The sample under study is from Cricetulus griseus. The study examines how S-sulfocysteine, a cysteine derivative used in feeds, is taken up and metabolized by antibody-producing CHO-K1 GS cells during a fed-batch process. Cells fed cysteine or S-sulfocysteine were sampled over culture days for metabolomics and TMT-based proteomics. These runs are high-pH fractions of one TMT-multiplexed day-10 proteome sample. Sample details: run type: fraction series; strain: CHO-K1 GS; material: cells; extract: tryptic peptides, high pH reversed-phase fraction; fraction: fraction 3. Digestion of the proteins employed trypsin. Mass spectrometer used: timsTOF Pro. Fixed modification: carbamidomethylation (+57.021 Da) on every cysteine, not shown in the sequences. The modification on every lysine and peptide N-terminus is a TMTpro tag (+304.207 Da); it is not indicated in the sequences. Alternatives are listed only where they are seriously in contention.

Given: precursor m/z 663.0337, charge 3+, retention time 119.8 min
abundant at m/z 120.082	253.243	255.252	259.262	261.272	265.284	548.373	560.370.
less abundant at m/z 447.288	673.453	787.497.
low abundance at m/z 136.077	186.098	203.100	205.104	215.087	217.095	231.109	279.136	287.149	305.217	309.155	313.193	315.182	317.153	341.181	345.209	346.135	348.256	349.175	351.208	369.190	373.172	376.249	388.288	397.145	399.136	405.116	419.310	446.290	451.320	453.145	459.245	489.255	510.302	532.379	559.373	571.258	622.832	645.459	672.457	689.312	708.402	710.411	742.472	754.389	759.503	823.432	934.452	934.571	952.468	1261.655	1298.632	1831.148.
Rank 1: AALINFTEDCPK 99%
Chemical formula: C76[13C]14H145N17[15N]4O26S | Monoisotopic mass: 1986.0741 Da | Precursor mass error: +2.6 ppm | Intensity explained: 37% | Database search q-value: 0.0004 | Peptide ends: one end was not made by the enzyme | Order taken from the database: none
Peak annotations: y1 (451.320) | y2 (548.373) | y3 (708.402) | y4 (823.432) | y5 (952.468) | b1 (376.249) | b2 (447.288) | b3 (560.370) | b4 (673.453) | b5 (787.497) | b6 (934.571) | y5-H2O (934.452) | b9-H2O (1261.655) | a1 (348.256) | a3 (532.379) | a4 (645.459) | a5 (759.503) | Imm-F (120.082)